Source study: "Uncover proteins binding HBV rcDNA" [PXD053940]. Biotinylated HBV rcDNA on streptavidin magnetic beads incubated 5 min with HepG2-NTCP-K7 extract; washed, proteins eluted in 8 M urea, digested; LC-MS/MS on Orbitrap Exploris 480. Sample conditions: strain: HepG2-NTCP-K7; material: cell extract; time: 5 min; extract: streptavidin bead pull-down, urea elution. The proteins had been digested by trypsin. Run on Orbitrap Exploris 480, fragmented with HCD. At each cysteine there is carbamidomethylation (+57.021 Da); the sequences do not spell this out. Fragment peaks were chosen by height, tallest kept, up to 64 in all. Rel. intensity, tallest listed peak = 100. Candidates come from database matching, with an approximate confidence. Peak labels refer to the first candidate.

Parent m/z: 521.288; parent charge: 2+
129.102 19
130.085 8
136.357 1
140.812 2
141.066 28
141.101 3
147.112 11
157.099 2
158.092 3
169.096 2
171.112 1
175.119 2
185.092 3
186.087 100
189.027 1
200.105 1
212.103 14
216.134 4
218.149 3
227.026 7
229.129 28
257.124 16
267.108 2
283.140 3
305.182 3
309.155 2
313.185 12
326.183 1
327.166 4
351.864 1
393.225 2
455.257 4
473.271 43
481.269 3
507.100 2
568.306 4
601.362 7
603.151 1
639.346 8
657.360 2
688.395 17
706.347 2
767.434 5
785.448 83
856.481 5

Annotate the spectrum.
147.112 = y1; 218.149 = y2; 305.182 = y3; 473.271 = y5; 601.362 = y6; 688.395 = y7; 785.448 = y8; 393.225 = y8 2+; 856.481 = y9; 186.087 = b3; 257.124 = b4; 129.102 = y1-H2O; 130.085 = y1-NH3; 455.257 = y5-H2O; 767.434 = y8-H2O; 158.092 = a3; 229.129 = a4; 141.101 = internal-AP-CO; 169.096 = internal-AP; 185.092 = internal-PS; 216.134 = internal-SK; 313.185 = internal-PSK; 327.166 = internal-AAPS; 568.306 = internal-PSKPAS

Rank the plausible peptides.
GGAAPSKPASAK [secure, 99%]

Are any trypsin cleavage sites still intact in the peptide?
No, none.